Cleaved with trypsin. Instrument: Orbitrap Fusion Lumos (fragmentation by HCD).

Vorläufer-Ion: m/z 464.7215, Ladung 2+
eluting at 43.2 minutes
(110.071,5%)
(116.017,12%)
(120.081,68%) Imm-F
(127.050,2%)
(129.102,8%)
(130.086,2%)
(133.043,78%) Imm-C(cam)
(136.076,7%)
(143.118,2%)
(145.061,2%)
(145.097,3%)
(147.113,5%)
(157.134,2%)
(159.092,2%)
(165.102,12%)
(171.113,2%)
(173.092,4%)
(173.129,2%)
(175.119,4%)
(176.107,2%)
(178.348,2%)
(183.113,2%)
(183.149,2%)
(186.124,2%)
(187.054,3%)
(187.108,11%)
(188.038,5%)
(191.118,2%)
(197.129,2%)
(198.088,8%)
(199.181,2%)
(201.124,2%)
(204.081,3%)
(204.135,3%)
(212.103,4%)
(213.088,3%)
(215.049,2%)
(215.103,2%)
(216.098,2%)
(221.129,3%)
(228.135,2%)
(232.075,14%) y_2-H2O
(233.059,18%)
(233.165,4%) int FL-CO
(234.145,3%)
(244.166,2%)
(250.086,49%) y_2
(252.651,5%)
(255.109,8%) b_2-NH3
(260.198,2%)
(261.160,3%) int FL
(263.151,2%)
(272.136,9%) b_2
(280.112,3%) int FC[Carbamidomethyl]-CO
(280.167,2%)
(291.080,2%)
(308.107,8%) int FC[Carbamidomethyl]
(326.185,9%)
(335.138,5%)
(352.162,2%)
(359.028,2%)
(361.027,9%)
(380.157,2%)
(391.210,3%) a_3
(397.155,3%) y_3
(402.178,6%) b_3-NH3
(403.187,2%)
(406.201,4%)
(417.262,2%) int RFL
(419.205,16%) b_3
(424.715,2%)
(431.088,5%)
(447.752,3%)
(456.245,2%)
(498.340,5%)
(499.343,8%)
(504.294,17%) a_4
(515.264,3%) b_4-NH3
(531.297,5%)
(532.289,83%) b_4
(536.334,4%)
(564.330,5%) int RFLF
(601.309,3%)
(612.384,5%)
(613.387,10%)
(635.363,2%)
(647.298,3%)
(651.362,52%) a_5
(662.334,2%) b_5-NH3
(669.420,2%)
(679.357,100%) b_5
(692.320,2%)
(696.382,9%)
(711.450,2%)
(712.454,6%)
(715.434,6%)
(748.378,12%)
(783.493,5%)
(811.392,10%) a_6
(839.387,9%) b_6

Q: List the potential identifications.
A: DRFLFC[Carbamidomethyl]A - 95%

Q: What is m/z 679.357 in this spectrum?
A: m/z 679.357, ion b_5, the first 5 residues (DRFLF), charge 1+.

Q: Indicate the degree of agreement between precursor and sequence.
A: The calculated value is m/z 464.7209, and the resulting error is +1.3 ppm.

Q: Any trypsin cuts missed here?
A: Yes, 1; the enzyme did not cut after R2.